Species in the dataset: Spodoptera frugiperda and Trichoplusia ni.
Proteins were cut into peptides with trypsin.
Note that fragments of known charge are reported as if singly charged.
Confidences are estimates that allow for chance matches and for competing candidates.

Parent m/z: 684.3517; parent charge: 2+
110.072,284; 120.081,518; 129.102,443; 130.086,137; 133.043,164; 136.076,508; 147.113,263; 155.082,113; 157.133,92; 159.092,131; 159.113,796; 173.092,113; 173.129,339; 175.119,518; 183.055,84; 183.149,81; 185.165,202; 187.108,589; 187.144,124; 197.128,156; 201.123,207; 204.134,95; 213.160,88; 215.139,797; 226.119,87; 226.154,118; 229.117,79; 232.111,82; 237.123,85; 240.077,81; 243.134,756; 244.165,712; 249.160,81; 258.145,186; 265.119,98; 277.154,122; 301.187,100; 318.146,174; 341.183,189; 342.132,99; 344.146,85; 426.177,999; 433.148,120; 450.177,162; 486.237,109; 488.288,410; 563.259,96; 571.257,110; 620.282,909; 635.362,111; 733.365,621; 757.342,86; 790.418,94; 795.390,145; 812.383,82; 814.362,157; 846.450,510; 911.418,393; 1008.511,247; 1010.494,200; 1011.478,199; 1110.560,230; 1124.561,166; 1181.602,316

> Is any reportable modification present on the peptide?
Yes, the peptide carries carbamidomethylation on C10.

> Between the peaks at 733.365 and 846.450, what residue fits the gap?
The match is leucine or isoleucine (L/I): gap 113.085, residue mass 113.084.

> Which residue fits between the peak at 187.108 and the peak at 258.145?
That is a gap of 71.037, so it matches alanine (A) (residue mass 71.037).

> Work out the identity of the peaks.
133.043	imm. C(cam)
136.076	imm. Y
159.113	a2
175.119	y1
187.108	b2
258.145	b3
341.183	b4-H2O
433.148	y3-NH3
450.177	y3
563.259	y4
620.282	y5
733.365	y6
846.450	y7
1110.560	y9
1181.602	y10

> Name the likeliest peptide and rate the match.
#1 SVATYLLGIC[Carbamidomethyl]DR, 99%

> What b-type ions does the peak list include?
b2 and b3.